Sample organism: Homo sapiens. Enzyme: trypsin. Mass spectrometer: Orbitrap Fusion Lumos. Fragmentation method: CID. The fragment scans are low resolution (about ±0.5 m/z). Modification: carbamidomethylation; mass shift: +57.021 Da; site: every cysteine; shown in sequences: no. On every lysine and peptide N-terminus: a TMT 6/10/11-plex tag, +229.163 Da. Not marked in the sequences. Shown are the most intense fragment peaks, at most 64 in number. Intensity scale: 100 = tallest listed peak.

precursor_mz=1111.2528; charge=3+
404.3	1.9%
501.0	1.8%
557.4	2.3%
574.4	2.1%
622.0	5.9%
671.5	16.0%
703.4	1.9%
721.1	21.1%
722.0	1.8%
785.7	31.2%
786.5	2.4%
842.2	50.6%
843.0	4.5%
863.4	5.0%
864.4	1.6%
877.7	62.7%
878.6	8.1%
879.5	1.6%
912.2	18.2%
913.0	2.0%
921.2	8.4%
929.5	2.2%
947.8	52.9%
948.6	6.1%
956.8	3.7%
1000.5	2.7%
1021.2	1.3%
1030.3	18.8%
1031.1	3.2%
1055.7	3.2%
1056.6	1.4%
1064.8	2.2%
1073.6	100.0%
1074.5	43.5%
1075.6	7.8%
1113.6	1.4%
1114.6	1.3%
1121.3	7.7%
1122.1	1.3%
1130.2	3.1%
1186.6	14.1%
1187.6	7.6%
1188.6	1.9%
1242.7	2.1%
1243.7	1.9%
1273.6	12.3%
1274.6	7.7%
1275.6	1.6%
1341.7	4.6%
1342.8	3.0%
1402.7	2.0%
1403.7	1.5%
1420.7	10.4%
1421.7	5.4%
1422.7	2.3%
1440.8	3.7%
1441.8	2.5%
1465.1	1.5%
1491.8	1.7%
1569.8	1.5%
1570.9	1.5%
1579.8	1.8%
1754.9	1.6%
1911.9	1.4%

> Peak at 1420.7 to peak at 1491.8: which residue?
That is a gap of 71.1, so it matches alanine (A) (residue mass 71.0).

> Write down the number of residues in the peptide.
29 residues in total.

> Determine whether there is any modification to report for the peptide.
None.

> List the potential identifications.
VSNSPSQAIEVVELASAFSLPICEGLTQR (almost certain)

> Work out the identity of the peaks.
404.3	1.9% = unknown
501.0	1.8% = unknown
557.4	2.3% = unknown
574.4	2.1% = y5
622.0	5.9% = b10^2+
671.5	16.0% = b11^2+
703.4	1.9% = unknown
721.1	21.1% = b12^2+
722.0	1.8% = unknown
785.7	31.2% = b13^2+
786.5	2.4% = unknown
842.2	50.6% = b14^2+
843.0	4.5% = unknown
863.4	5.0% = y7
864.4	1.6% = y7 iso1
877.7	62.7% = b15^2+
878.6	8.1% = unknown
879.5	1.6% = unknown
912.2	18.2% = b16-H2O^2+
913.0	2.0% = unknown
921.2	8.4% = b16^2+
929.5	2.2% = b7
947.8	52.9% = b17-H2O^2+
948.6	6.1% = unknown
956.8	3.7% = b17^2+
1000.5	2.7% = b8
1021.2	1.3% = unknown
1030.3	18.8% = b18^2+
1031.1	3.2% = unknown
1055.7	3.2% = unknown
1056.6	1.4% = unknown
1064.8	2.2% = b19-H2O^2+
1073.6	100.0% = y9 or b19^2+
1074.5	43.5% = unknown
1075.6	7.8% = unknown
1113.6	1.4% = b9
1114.6	1.3% = unknown
1121.3	7.7% = b20-H2O^2+
1122.1	1.3% = unknown
1130.2	3.1% = b20^2+
1186.6	14.1% = y10
1187.6	7.6% = y10 iso1
1188.6	1.9% = unknown
1242.7	2.1% = b10
1243.7	1.9% = b10 iso1
1273.6	12.3% = y11
1274.6	7.7% = y11 iso1
1275.6	1.6% = unknown
1341.7	4.6% = b11
1342.8	3.0% = b11 iso1
1402.7	2.0% = unknown
1403.7	1.5% = unknown
1420.7	10.4% = y12
1421.7	5.4% = y12 iso1
1422.7	2.3% = unknown
1440.8	3.7% = b12
1441.8	2.5% = b12 iso1
1465.1	1.5% = unknown
1491.8	1.7% = y13
1569.8	1.5% = b13
1570.9	1.5% = b13 iso1
1579.8	1.8% = unknown
1754.9	1.6% = unknown
1911.9	1.4% = unknown

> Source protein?
Small ribosomal subunit protein mS39 (PTCD3, Q96EY7), residues 620 to 648.

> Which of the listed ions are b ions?
b7, b8, b9, b10, b11, b12, b13, b14, b15, b16, b17, b18 and b20.

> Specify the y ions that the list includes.
y5, y7, y10, y11, y12 and y13.

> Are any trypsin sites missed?
It has none.